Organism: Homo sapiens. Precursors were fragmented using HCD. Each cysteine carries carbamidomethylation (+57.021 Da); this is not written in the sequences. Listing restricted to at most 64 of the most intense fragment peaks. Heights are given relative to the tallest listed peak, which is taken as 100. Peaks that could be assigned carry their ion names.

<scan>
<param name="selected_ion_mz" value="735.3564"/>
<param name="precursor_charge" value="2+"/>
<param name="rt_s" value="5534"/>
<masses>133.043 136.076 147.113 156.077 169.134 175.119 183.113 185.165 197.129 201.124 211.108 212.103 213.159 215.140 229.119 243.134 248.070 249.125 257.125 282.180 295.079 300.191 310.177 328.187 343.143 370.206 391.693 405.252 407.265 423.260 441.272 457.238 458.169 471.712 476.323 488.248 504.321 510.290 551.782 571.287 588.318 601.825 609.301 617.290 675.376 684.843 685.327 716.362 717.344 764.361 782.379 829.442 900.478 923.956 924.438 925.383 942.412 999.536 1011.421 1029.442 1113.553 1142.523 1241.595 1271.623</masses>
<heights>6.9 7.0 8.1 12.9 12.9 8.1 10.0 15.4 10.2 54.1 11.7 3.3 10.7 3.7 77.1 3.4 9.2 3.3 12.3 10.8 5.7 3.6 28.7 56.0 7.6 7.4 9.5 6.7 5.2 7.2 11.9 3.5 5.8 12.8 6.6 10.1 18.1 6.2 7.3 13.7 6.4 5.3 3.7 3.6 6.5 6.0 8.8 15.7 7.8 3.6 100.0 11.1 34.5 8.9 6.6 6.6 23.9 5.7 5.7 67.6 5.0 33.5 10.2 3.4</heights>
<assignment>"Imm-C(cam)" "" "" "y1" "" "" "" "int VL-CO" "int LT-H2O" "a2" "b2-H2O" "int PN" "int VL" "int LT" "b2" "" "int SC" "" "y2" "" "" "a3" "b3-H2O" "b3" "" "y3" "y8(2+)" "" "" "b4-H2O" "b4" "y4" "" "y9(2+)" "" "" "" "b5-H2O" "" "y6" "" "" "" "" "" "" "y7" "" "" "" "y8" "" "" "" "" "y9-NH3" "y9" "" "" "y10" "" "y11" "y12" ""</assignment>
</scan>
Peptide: EVVLSCPNGGSLTH
Match confidence: 99%
Mods: only the fixed ones
Precursor error: +0.1 ppm
Cleavages seen: 11 of 13
Protein: Mucin-2 (MUC2, Q02817)
Organism: Homo sapiens
Precursor neutral mass: 1468.698 Da
Residues whose order the peaks leave open: E1-V2